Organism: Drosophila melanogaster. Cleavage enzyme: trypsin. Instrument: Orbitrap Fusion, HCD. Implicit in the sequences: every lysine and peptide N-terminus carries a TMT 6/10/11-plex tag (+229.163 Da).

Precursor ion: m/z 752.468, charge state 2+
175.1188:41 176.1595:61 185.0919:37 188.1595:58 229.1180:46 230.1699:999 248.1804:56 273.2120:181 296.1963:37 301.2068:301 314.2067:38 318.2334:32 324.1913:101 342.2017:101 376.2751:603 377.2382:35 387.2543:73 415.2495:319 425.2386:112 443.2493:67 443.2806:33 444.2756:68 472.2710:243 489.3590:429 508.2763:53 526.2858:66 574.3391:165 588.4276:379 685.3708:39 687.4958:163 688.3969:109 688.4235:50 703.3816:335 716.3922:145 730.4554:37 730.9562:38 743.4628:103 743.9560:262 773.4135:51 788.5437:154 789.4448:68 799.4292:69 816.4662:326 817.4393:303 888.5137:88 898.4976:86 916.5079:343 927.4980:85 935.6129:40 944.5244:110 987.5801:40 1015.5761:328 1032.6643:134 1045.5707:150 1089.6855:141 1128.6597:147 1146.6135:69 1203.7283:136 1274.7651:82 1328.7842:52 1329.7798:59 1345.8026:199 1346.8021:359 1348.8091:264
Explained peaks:
- y1 +K, 376.2751
- y2 +L, 489.3590
- y3 +V, 588.4276
- y4 +V, 687.4958
- y5 +T, 788.5437
- y6 +F, 935.6129
- y7 +P, 1032.6643
- y8 +G, 1089.6855
- y9 +N, 1203.7283
- b1 +A, 301.2068
- b2 +N, 415.2495
- b3 +G, 472.2710
- b5 +PF, 716.3922
- b6 +T, 817.4393
- b7 +V, 916.5079
- b8 +V, 1015.5761
- b9 +L, 1128.6597
- b6-18, 799.4292
- b7-18, 898.4976
- a1, 273.2120
- a2, 387.2543
- a3, 444.2756
- a5, 688.3969
- a6, 789.4448
- a7, 888.5137
- a8, 987.5801
- p-18^2, 743.4628
- p-17^2, 743.9560
- intact tag, 230.1699
Interpretation: ANGPFTVVLK
Confidence: secure
PTMs: only the fixed ones
Formula: C65[13C]8H120N14[15N]2O17
Theoretical neutral mass: 1502.9226 Da
Precursor neutral mass: 1502.921 Da